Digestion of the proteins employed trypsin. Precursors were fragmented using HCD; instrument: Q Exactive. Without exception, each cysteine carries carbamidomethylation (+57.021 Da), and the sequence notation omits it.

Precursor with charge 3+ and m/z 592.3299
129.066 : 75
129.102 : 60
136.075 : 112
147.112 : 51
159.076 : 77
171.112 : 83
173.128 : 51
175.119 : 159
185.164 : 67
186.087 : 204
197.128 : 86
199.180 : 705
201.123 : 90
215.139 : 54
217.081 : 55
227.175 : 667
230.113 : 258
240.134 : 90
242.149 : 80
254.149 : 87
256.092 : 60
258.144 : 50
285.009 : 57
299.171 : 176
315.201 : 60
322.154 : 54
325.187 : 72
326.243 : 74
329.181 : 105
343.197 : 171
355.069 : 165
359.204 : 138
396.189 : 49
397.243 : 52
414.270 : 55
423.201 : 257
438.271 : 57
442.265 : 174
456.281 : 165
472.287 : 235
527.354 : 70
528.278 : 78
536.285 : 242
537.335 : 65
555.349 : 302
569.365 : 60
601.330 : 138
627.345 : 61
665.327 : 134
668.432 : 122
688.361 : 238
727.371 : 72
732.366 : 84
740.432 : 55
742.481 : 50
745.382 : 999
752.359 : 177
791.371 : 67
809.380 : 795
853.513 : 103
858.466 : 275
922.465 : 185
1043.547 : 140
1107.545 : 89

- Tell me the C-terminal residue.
  That is arginine (R).

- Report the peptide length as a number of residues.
  Its length is 17 residues.

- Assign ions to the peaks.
  175.119 -> y1 | 322.154 -> y2 | 423.201 -> y3 | 536.285 -> y4 | 665.327 -> y5 | 752.359 -> y6 | 809.380 -> y7 | 922.465 -> y8 | 1107.545 -> y10 | 227.175 -> b2 | 326.243 -> b3 | 555.349 -> b6 | 668.432 -> b7 | 853.513 -> b9 | 359.204 -> y3-CH4SO | 472.287 -> y4-CH4SO | 601.330 -> y5-CH4SO | 688.361 -> y6-CH4SO | 745.382 -> y7-CH4SO | 791.371 -> y7-H2O | 396.189 -> y7-H2O++ | 858.466 -> y8-CH4SO | 1043.547 -> y10-CH4SO | 537.335 -> b6-H2O | 199.180 -> a2 | 527.354 -> a6 | 129.066 -> int GA | 159.076 -> int TG | 171.112 -> int LG | 173.128 -> int VT-CO | 186.087 -> int GQ | 197.128 -> int LT-H2O | 201.123 -> int VT | 215.139 -> int LT | 217.081 -> int SE | 230.113 -> int TGA | 240.134 -> int VTG-H2O | 242.149 -> int QI | 258.144 -> int VTG | 299.171 -> int LGQ | 329.181 -> int VTGA | 343.197 -> int TGAL

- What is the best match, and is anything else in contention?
  ILVTGALGQIGSELTM[Oxidation]R
Match probability: 99%
Runners-up: none

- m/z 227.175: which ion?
  mz=227.175; ion=b2; description=the first 2 residues (IL), charge 1+

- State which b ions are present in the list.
  b2, b3, b6, b7 and b9.